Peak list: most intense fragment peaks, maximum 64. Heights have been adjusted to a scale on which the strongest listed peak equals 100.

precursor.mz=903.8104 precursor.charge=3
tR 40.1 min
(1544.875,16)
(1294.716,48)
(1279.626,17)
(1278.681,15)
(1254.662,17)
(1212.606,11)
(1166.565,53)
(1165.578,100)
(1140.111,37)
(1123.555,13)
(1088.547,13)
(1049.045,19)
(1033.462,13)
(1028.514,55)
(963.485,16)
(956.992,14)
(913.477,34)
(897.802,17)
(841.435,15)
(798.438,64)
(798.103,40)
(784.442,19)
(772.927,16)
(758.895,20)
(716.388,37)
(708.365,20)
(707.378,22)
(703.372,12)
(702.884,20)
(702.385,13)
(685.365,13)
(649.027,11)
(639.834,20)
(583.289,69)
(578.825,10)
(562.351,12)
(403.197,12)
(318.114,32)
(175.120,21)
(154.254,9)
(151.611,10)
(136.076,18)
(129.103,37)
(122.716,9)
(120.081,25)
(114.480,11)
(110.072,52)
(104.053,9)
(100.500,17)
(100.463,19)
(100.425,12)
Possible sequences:
1. MADLPLRWPITHIHDEVAYYIR [near certain, 99%]
Modified residues: none
Elemental formula: C126H189N33O32S
Precursor error: +7.3 ppm
Cleavages seen: 12 of 21
Source protein: Fe-S oxidoreductase (SAMN02745219_00879, A0A1M6DAP5)
Location: 303-324
Stretches of unproven order: M1-D3, P5-R7, W8-I10, A18-I21
Peaks accounted for:
y(1) 175.120
y(5) 685.365
y(6) 784.442
y(7) 913.477
y(8) 1028.514
y(9) 1165.578
y(9)++ 583.289
y(10) 1278.681
y(10)++ 639.834
y(11)++ 708.365
y(12)++ 758.895
y(15)++ 956.992
y(18)++ 1140.111
y(19)+++ 798.103
b(3) 318.114
b(11) 1294.716
b(12)++ 716.388
b(13) 1544.875
b(13)++ 772.927
b(16)++ 963.485
b(12)-H2O++ 707.378
precursor-H2O+++ 897.802
imm M 104.053
imm H 110.072
imm Y 136.076
y(19)+++ isotope 798.438

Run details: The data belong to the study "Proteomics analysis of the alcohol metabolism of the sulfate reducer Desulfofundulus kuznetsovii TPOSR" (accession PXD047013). Organism: Desulfofundulus sp. TPOSR. Sample conditions: strain: TPOSR (DSM 110707); genome: GCF_011393055.1; material: cells; treatment: methanol (20 mM) as electron donor; time: mid-exponential phase. The proteins underwent trypsin digestion. How were the spectra acquired? On Orbitrap Exploris 480, using HCD.